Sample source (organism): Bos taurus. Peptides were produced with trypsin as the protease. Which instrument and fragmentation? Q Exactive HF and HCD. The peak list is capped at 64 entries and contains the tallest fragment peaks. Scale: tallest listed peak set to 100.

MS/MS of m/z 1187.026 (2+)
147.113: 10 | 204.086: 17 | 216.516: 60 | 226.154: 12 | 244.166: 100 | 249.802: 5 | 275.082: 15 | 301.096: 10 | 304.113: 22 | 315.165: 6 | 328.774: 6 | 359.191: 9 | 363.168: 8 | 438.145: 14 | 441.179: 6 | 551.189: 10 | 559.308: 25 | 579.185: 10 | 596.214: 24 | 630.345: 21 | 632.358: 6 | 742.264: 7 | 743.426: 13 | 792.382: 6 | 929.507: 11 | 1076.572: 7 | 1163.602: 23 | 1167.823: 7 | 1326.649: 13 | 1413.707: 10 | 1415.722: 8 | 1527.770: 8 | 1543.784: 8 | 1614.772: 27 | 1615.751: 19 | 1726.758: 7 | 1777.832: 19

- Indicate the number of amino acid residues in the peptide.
  20 residues long.

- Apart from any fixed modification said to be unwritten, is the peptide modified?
  The answer is yes: carbamidomethylation on C3.

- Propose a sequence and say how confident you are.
  GTC(cam)NYYSNSYSFWLASLDPK
Certainty: 0.99

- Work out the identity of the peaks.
  147.113 = y1 | 244.166 = y2 | 359.191 = y3 | 559.308 = y5 | 630.345 = y6 | 743.426 = y7 | 929.507 = y8 | 1076.572 = y9 | 1163.602 = y10 | 1326.649 = y11 | 1413.707 = y12 | 1527.770 = y13 | 1614.772 = y14 | 1777.832 = y15 | 596.214 = b5 | 226.154 = y2-H2O | 301.096 = b3-H2O | 579.185 = b5-NH3 | 742.264 = b6-NH3 | 275.082 = internal C(cam)N | 438.145 = internal C(cam)NY | 441.179 = internal NYY

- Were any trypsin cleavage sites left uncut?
  No.

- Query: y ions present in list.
  y1, y2, y3, y5, y6, y7, y8, y9, y10, y11, y12, y13, y14 and y15.

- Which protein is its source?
  Collagen alpha-3(IV) chain (COL4A3, Q28084), residues 421 to 440.